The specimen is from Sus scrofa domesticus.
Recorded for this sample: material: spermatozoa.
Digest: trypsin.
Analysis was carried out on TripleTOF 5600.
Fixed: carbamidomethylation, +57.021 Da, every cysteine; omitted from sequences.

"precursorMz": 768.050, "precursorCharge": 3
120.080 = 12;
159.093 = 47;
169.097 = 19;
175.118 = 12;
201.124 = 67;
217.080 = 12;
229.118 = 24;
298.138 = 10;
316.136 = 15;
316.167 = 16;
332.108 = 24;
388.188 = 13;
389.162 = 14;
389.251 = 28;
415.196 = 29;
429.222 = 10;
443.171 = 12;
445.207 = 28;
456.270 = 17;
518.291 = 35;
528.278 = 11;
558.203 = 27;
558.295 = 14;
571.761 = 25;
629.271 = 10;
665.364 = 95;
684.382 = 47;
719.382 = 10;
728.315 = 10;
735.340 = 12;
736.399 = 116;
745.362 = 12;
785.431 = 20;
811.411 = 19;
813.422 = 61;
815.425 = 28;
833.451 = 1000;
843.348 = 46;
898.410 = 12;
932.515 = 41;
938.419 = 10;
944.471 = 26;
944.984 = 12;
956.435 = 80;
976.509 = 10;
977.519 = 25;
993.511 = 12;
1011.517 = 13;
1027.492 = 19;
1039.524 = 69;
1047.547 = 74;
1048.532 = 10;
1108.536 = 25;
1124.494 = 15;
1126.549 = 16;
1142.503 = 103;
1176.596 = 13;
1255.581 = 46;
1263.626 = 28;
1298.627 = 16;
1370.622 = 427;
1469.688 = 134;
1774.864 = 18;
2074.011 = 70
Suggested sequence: DIWLREPESEDVPAFEITR [very high, 99%]
Calculated monoisotopic mass: 2301.1277 Da
Backbone bonds with an ion: 15 of 18
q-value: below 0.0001
Precursor neutral mass: 2301.128 Da
Residues the ladder does not order: D1-I2, P7-E8, I17-T18
Peak assignments: 120.080 (imm F), 159.093 (imm W), 169.097 (internal PA), 175.118 (y1+), 201.124 (a2+), 217.080 (internal ES), 229.118 (b2+), 316.167 (internal PAF), 332.108 (internal SED), 389.251 (y3+), 415.196 (b3+), 445.207 (internal PAFE), 456.270 (internal WLR), 518.291 (y4+), 528.278 (b4+), 558.203 (internal PESED), 558.295 (internal PAFEI), 665.364 (y5+), 684.382 (b5+), 719.382 (y6-NH3+), 735.340 (b12++), 736.399 (y6+), 745.362 (y13++), 785.431 (a6+), 813.422 (b6+), 815.425 (y7-H2O+), 833.451 (y7+), 932.515 (y8+), 944.471 (y16++), 1039.524 (b8+), 1047.547 (y9+), 1108.536 (b9-H2O+), 1126.549 (b9+), 1176.596 (y10+), 1255.581 (b10+), 1263.626 (y11+), 1370.622 (b11+), 1469.688 (b12+), 1774.864 (y15+), 2074.011 (y17+)